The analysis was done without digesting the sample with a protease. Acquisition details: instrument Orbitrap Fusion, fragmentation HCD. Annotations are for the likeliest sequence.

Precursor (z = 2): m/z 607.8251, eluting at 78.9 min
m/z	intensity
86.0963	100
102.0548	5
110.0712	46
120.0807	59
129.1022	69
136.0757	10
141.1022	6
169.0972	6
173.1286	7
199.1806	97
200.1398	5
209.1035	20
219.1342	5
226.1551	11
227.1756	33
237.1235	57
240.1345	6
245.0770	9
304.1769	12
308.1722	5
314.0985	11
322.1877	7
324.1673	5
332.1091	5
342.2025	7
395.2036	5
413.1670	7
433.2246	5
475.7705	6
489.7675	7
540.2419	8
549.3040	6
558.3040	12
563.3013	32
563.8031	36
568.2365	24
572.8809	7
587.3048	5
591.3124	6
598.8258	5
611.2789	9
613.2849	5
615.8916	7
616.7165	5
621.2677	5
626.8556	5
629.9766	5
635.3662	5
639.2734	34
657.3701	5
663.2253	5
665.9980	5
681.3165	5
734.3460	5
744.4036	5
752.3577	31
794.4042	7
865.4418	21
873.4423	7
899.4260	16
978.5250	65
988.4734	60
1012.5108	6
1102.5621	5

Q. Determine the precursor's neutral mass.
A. 1213.636 Da. Working: subtract the proton mass 1.00728 from the m/z, then multiply by 2.

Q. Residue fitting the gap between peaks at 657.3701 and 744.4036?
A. A difference of 87.0335 is observed; it matches serine (S), residue mass 87.0320.

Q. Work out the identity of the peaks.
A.
  86.10 imm. L/I
  102.05 imm. E
  110.07 imm. H
  120.08 imm. F
  199.18 a2
  209.10 internal HA
  227.18 b2
  237.12 y2
  245.08 internal DE
  308.17 internal VHA
  314.10 internal DES-H2O
  322.19 internal HAL
  324.17 internal SVH
  332.11 internal DES
  342.20 b3
  395.20 internal SVHA
  433.22 b8 2+
  489.77 b9 2+
  558.30 y5
  563.30 b10 2+
  563.80 b10 2+ iso1
  657.37 y6
  744.40 y7
  794.40 b7
  865.44 b8
  873.44 y8
  978.53 b9
  988.47 y9

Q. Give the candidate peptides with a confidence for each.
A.
  LIDESVHALFA (prob. 99%)

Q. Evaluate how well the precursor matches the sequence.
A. With a calculated m/z of 607.8244, the error comes to +1.1 ppm.

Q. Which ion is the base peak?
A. m/z 86.0963 corresponds to imm. L/I, i.e. the immonium ion of leucine or isoleucine.

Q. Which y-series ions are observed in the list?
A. y2, y5, y6, y7, y8 and y9.

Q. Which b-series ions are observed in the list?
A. b2, b3, b7, b8, b9 and b10.